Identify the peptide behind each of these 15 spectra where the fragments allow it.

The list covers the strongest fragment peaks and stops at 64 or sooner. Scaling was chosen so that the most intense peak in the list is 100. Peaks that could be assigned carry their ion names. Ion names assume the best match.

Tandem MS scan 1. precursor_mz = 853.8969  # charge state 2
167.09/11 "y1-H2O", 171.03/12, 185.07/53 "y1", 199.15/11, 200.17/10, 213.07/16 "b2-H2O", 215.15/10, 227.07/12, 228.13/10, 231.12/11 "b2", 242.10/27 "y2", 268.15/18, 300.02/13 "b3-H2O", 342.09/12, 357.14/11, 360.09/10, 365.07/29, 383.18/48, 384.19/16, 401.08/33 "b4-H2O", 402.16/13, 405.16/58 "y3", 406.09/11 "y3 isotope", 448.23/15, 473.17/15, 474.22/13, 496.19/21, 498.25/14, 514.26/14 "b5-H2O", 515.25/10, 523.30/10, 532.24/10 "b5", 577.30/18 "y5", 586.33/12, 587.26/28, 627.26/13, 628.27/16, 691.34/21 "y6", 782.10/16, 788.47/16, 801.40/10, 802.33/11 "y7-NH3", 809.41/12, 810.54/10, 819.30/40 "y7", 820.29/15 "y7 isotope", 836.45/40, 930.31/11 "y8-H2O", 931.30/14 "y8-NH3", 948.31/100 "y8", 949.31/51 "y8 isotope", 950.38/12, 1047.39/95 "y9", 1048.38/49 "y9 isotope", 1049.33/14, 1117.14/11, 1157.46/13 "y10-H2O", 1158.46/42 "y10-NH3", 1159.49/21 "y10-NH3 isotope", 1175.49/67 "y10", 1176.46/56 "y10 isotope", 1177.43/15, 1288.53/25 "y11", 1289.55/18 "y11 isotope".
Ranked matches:
- ETSTLQVEQNGDYGR(+10) (confidence 0.99)
Calculated monoisotopic mass: 1705.7783 Da; Bonds covered: 11 of 14; Source protein: La-related protein 4 (LARP4, Q71RC2); Neutral mass: 1705.779 Da

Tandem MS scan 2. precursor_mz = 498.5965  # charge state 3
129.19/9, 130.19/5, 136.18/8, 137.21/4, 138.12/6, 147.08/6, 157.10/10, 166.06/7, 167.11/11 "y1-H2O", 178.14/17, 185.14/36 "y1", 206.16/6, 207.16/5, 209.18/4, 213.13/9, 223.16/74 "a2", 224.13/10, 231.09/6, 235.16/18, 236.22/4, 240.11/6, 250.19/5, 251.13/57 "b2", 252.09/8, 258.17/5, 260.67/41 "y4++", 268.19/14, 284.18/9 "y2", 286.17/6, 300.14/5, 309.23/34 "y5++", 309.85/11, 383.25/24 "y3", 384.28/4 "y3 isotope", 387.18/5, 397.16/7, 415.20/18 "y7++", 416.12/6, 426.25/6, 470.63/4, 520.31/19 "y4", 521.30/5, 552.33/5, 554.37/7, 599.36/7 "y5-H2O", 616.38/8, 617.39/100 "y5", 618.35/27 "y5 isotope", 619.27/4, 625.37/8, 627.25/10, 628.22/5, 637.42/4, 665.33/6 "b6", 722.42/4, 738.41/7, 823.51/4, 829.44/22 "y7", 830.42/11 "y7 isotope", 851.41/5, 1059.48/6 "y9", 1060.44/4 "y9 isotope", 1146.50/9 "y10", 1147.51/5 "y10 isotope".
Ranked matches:
- HLPSTEPDPHVVR(+10) (confidence 0.99)
Calculated monoisotopic mass: 1492.7662 Da; Bonds covered: 9 of 12; Source protein: Heterogeneous nuclear ribonucleoprotein U-like protein 1 (HNRNPUL1, Q9BUJ2); Neutral mass: 1492.768 Da

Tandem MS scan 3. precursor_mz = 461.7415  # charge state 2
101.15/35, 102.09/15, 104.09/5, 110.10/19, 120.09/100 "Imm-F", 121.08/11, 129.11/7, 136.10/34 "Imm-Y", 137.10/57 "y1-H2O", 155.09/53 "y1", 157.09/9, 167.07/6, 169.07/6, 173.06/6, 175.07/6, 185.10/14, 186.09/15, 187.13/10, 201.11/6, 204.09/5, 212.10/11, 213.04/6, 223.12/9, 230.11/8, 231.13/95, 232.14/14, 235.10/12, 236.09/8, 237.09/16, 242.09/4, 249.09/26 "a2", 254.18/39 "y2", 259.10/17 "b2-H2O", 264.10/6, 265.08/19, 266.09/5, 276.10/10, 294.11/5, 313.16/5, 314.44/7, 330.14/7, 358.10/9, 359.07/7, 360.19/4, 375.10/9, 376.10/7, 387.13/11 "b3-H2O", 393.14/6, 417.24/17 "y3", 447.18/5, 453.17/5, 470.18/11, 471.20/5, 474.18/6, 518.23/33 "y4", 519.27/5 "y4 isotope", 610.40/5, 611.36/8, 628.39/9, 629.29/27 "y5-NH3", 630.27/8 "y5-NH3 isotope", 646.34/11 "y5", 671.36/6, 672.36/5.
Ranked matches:
- EFQTYVK(+8) (confidence 0.99)
Calculated monoisotopic mass: 921.4687 Da; Bonds covered: 5 of 6; Source protein: AP-3 complex subunit beta-1 (AP3B1, O00203); Neutral mass: 921.468 Da

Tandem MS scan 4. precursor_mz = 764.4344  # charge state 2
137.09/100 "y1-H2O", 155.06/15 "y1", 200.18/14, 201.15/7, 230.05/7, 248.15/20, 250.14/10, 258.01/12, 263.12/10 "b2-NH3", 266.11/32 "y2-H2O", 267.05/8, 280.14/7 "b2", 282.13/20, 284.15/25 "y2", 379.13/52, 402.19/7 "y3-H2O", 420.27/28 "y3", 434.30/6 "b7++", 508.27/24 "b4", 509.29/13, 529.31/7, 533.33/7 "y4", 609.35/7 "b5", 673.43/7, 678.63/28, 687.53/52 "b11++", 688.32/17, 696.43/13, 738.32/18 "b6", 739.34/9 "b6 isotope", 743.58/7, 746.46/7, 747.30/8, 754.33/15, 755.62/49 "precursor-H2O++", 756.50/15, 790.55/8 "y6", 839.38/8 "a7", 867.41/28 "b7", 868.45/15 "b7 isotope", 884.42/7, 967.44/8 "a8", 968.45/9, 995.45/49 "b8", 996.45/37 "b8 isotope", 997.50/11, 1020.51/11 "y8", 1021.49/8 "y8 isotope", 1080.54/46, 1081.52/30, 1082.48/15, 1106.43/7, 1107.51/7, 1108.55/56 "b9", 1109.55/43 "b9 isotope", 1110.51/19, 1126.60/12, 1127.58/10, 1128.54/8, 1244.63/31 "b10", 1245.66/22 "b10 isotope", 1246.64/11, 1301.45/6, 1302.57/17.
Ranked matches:
- IR(+10)LDTEEQLK(+8)EK(+8) (confidence 0.99)
Calculated monoisotopic mass: 1526.8514 Da; Bonds covered: 9 of 11; Source protein: Polyribonucleotide nucleotidyltransferase 1, mitochondrial (PNPT1, Q8TCS8); Neutral mass: 1526.854 Da

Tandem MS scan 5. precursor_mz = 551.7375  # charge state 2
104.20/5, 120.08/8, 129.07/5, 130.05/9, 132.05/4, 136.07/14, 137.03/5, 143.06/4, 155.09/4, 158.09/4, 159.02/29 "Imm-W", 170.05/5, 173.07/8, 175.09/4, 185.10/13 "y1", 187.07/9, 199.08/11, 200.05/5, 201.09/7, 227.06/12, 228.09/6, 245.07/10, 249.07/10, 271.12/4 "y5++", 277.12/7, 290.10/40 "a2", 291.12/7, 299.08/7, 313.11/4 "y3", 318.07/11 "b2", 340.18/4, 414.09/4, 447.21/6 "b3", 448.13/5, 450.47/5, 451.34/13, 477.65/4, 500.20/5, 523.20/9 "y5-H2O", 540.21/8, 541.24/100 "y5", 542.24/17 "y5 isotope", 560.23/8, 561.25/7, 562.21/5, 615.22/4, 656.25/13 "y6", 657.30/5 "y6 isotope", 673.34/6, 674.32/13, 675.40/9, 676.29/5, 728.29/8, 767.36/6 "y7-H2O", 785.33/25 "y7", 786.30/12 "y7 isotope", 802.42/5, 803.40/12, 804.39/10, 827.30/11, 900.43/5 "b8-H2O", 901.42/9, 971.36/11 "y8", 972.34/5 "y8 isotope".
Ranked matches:
- MWEDPMGAR(+10) (confidence 0.99)
Calculated monoisotopic mass: 1101.4611 Da; Bonds covered: 6 of 8; Source protein: A-kinase anchor protein 8-like (AKAP8L, Q9ULX6); Neutral mass: 1101.460 Da

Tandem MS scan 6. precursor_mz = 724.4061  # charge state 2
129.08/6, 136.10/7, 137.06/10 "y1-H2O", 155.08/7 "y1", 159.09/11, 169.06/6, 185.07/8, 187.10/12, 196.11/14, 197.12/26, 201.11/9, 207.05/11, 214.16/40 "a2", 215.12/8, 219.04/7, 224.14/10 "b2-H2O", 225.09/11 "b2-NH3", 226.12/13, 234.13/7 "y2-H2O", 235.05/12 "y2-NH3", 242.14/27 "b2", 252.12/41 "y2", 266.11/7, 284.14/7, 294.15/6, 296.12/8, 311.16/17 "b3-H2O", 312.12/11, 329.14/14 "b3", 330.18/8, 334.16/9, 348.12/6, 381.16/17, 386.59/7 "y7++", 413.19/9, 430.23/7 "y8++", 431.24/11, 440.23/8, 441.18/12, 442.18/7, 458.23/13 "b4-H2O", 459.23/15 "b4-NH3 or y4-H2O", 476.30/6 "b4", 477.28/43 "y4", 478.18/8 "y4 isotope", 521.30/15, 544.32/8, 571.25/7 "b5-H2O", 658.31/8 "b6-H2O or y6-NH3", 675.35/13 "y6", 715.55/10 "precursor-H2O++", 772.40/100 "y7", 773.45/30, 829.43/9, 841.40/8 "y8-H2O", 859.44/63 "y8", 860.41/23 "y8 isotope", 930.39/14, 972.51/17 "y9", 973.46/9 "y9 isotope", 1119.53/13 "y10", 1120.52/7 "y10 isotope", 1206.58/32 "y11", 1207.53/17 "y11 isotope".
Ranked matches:
- QLSFISPPTPQPK(+8) (confidence 0.99)
Calculated monoisotopic mass: 1446.7962 Da; Bonds covered: 9 of 12; Source protein: U4/U6 small nuclear ribonucleoprotein Prp3 (PRPF3, O43395); Neutral mass: 1446.798 Da

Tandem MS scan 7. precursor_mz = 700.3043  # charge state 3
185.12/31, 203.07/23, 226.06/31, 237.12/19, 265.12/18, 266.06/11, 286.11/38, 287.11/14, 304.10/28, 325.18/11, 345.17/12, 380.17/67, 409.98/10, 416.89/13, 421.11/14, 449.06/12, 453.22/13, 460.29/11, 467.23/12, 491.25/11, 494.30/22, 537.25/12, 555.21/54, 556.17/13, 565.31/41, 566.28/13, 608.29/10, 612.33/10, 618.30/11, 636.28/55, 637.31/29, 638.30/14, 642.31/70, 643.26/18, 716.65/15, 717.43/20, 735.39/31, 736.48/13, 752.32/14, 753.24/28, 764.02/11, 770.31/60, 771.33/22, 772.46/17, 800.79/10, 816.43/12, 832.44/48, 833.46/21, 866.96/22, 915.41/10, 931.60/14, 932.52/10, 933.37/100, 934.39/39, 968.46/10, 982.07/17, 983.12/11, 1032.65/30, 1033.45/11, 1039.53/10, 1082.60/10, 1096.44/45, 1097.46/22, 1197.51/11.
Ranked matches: unassigned
Neutral mass: 2097.891 Da

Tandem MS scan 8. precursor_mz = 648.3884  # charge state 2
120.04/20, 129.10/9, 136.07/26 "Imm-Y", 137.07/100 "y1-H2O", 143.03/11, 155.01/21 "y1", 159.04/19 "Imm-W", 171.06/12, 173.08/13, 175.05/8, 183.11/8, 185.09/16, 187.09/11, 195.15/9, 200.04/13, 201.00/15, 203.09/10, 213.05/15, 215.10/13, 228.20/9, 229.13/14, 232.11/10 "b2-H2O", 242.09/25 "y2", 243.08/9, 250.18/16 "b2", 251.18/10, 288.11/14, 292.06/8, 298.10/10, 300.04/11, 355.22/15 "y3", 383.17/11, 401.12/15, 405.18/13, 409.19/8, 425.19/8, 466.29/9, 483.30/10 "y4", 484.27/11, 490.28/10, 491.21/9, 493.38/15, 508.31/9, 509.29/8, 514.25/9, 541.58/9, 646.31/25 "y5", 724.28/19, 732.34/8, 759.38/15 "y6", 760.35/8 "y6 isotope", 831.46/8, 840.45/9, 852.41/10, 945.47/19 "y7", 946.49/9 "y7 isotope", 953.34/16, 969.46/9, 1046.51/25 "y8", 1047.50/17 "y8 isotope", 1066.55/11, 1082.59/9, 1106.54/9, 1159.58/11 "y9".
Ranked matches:
- K(+8)LTWLYQLSK(+8) (confidence 0.99)
Calculated monoisotopic mass: 1294.7620 Da; Bonds covered: 9 of 9; Source protein: Cullin-1 (CUL1, Q13616); Neutral mass: 1294.762 Da

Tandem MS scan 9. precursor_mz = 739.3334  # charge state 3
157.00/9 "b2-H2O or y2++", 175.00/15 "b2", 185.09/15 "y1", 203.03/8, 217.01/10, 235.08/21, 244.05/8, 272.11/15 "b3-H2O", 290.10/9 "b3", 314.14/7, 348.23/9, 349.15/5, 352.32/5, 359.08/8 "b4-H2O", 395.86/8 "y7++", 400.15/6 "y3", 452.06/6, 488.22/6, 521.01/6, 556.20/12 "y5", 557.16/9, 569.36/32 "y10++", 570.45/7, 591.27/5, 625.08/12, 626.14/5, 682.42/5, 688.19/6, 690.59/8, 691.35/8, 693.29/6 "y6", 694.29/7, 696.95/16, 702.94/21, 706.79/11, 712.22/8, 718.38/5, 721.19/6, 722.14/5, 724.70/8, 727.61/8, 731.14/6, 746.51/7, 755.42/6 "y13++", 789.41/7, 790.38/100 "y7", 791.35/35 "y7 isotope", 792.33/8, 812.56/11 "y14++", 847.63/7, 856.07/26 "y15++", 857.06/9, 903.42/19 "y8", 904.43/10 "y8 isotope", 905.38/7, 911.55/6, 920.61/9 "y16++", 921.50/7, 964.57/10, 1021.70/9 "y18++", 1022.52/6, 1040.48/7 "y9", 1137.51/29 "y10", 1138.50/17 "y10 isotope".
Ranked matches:
- SSDSESNENEPHLPHGVSQR(+10) (confidence 0.99)
Calculated monoisotopic mass: 2214.9765 Da; Bonds covered: 14 of 19; Source protein: Zinc phosphodiesterase ELAC protein 2 (ELAC2, Q9BQ52); Neutral mass: 2214.978 Da

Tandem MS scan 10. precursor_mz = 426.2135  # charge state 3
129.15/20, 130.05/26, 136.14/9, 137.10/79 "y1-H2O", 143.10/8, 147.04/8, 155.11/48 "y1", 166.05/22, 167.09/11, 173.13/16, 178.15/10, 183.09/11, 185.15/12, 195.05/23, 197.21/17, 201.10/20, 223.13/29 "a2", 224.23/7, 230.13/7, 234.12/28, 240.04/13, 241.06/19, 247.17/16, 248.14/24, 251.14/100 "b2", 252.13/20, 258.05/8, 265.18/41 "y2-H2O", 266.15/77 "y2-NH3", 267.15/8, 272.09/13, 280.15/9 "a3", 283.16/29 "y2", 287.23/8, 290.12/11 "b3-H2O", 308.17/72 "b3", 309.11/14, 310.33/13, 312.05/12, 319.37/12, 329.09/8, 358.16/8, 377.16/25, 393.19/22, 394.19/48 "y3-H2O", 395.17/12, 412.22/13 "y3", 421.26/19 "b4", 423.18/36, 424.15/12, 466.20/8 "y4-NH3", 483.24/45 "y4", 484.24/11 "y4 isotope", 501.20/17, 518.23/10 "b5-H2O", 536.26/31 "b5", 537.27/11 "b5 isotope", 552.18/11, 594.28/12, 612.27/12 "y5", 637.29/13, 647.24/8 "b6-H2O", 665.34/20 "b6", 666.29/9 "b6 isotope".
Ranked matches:
- LHGLDEEAEQK(+8) (confidence 0.99)
Calculated monoisotopic mass: 1275.6186 Da; Bonds covered: 9 of 10; Source protein: DNA replication licensing factor MCM4 (MCM4, P33991); Neutral mass: 1275.619 Da

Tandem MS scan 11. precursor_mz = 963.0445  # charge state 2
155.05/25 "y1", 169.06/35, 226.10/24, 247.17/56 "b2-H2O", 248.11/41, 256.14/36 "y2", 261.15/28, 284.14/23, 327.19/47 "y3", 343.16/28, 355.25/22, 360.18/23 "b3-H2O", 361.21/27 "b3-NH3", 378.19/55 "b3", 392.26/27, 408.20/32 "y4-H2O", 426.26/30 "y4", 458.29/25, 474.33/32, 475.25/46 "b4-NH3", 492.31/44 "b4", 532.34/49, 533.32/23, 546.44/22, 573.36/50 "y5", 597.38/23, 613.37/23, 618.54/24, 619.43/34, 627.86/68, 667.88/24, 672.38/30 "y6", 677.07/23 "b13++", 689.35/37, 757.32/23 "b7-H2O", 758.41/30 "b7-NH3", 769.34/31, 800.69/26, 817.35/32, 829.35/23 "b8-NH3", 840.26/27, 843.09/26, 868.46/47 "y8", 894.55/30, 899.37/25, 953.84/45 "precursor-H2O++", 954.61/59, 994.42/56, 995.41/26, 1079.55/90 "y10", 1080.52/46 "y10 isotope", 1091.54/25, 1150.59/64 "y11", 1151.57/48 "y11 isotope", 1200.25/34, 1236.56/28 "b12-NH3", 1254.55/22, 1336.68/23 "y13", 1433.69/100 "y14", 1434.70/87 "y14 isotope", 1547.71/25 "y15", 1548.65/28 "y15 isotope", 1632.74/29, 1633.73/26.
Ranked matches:
- QK(+8)LNPADAPNPVVFVATK(+8) (confidence 0.99)
Calculated monoisotopic mass: 1924.0753 Da; Bonds covered: 12 of 17; Source protein: Metastasis-associated protein MTA2 (MTA2, O94776); Neutral mass: 1924.074 Da

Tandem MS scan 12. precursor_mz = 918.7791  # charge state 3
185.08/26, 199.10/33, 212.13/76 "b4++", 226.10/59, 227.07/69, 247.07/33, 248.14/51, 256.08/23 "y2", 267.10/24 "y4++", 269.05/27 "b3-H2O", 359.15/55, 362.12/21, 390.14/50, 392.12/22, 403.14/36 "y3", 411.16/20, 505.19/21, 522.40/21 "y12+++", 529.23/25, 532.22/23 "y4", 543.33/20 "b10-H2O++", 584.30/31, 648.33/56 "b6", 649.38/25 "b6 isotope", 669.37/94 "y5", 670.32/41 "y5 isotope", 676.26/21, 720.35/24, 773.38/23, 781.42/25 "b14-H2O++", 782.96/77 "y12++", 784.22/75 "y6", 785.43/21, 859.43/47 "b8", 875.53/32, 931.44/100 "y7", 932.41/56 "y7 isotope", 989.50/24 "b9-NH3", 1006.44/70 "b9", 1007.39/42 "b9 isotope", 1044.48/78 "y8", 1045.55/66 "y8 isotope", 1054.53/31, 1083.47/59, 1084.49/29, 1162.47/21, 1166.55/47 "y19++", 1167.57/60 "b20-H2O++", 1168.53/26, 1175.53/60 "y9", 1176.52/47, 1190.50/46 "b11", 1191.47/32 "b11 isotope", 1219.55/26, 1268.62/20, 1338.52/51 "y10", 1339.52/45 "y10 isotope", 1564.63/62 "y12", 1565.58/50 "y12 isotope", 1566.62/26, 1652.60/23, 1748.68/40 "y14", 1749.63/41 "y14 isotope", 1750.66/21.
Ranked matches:
- ASQK(+8)PQPNFPSPEYMIFDHEFTK(+8) (confidence 0.99)
Calculated monoisotopic mass: 2753.3130 Da; Bonds covered: 14 of 22; Source protein: General vesicular transport factor p115 (USO1, O60763); Neutral mass: 2753.315 Da

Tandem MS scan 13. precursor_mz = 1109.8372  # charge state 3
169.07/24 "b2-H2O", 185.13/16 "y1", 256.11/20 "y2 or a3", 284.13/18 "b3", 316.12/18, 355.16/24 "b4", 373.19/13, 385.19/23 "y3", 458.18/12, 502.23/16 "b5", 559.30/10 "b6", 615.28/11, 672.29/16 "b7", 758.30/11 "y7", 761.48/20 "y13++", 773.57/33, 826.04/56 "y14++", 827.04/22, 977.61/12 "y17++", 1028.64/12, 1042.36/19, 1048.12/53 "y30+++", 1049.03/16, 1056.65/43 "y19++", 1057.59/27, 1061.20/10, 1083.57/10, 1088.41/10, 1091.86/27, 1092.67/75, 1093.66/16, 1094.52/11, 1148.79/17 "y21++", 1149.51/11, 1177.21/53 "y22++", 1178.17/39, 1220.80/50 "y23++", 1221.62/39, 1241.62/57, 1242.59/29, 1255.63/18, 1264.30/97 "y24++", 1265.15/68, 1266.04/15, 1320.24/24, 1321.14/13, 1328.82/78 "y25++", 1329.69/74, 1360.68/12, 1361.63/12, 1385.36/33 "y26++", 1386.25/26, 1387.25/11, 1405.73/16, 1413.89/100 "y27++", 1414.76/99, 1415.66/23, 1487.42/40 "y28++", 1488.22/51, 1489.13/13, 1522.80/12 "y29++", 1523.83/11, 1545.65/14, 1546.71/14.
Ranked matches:
- ADPAFGLESSGIAGTTSDEPER(+10)IEESGNDEAR(+10) (confidence 0.99)
Calculated monoisotopic mass: 3326.4926 Da; Bonds covered: 17 of 31; Source protein: SWI/SNF complex subunit SMARCC2 (SMARCC2, Q8TAQ2); Neutral mass: 3326.490 Da

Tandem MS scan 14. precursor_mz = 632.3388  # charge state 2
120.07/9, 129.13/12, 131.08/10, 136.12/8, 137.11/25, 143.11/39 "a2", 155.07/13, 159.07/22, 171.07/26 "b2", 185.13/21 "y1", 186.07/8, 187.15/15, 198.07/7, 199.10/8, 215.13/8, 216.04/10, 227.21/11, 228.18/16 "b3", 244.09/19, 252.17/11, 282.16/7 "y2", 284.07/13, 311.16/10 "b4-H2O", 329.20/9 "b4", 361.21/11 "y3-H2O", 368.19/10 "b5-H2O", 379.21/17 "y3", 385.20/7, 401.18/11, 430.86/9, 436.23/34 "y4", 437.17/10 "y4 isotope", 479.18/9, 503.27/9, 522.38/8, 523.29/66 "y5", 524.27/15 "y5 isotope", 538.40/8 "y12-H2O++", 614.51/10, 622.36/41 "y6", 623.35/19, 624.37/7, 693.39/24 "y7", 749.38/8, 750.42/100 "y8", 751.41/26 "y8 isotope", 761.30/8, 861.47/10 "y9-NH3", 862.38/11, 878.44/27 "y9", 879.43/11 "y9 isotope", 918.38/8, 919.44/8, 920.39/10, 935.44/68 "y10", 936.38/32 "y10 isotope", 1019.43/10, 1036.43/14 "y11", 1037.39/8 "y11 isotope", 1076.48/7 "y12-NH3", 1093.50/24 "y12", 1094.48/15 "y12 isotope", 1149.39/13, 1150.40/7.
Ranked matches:
- GLGTGQGAVSGPPR(+10) (confidence 0.99)
Calculated monoisotopic mass: 1262.6607 Da; Bonds covered: 12 of 13; Source protein: Menin (MEN1, O00255); Neutral mass: 1262.663 Da

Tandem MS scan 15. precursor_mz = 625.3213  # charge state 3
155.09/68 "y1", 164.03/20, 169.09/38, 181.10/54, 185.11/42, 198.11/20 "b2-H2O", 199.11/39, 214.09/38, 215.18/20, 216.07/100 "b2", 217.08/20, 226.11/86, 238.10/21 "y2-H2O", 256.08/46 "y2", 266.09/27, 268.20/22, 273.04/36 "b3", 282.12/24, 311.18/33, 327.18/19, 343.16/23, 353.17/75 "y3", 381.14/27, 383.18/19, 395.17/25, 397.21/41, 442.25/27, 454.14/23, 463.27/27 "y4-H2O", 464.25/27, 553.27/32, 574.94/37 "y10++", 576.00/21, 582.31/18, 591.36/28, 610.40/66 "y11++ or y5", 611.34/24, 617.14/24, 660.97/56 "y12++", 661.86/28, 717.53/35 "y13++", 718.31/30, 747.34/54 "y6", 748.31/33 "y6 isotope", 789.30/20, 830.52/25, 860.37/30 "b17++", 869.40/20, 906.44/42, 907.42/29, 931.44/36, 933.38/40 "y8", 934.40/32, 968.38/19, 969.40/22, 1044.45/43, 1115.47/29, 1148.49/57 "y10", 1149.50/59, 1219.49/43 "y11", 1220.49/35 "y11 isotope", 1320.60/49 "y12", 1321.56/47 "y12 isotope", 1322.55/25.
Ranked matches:
- SQGPALTASQSVHEQPTK(+8) (confidence 0.99)
Calculated monoisotopic mass: 1872.9421 Da; Bonds covered: 11 of 17; Source protein: TRAF2 and NCK-interacting protein kinase (TNIK, Q9UKE5); Neutral mass: 1872.942 Da

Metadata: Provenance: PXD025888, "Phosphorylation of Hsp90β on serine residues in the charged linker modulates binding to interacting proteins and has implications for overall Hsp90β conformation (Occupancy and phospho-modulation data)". organism=Homo sapiens. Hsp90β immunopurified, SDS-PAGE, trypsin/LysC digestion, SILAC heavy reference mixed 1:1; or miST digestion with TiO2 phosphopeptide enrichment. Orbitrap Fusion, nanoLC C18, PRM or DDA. Note that the instrument was Orbitrap Fusion. Fragments were measured at unit resolution, so match them within 0.5 m/z.